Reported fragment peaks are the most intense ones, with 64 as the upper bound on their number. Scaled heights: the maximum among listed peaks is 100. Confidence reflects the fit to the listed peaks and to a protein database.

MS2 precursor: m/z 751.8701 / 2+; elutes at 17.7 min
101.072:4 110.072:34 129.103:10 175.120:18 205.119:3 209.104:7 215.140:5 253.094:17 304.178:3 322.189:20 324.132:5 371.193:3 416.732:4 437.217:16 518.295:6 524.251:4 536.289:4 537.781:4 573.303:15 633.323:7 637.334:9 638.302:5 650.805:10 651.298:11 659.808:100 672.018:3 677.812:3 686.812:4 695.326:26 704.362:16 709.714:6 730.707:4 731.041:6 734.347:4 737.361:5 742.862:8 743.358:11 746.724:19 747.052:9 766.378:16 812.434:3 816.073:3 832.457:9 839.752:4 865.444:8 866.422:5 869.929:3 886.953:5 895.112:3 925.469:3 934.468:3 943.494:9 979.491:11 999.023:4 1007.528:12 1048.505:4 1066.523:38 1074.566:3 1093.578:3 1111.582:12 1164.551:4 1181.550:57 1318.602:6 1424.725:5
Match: IAHDSNVETVFDR (0.99)
PTMs: none | Monoisotopic mass: 1501.7161 Da | Precursor error: +6.3 ppm | Explained intensity: 66% | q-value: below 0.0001 | Protein match: Carbon monoxide dehydrogenase (DEACI_1305, A0A8S0WZ83) | Residues: 39-51
Assignments: immonium H at 110.072 | y(1) at 175.120 | int(AH) at 209.104 | int(HD) at 253.094 | b(3)-H2O at 304.178 | b(3) at 322.189 | int(AHD) at 324.132 | b(4) at 437.217 | b(5) at 524.251 | y(4) at 536.289 | y(5) at 637.334 | y(11)-H2O++ at 650.805 | y(11)-NH3++ at 651.298 | y(11)++ at 659.808 | y(12)-NH3++ at 686.812 | y(12)++ at 695.326 | b(7) at 737.361 | p-H2O++ at 742.862 | p-NH3++ at 743.358 | y(6) at 766.378 | y(7) at 865.444 | y(8) at 979.491 | b(10)-H2O at 1048.505 | b(10) at 1066.523 | y(10) at 1181.550 | y(11) at 1318.602
Likely interfering peptide: ELQIVRAEGDAGGQKADETLR/3 at m/z 752.73, with b(3) at 371.193 | y(4) at 518.295 | y(5) at 633.323 | y(6) at 704.362 | y(7) at 832.457 | y(10) at 1074.566 | b(10) at 1111.582 | b(14) at 1424.725

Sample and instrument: The material is from Acididesulfobacillus acetoxydans. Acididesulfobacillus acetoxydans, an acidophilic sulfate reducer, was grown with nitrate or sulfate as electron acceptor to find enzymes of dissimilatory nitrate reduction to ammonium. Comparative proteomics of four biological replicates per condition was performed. Sample conditions: strain: DSM 29876; material: cells; medium: anoxic basal medium with glycerol and yeast extract; time: mid-exponential phase; treatment: sulfate as electron acceptor (20 mM sulfate). The protease here was trypsin. Fragmentation by HCD; spectra measured on Orbitrap Exploris 480.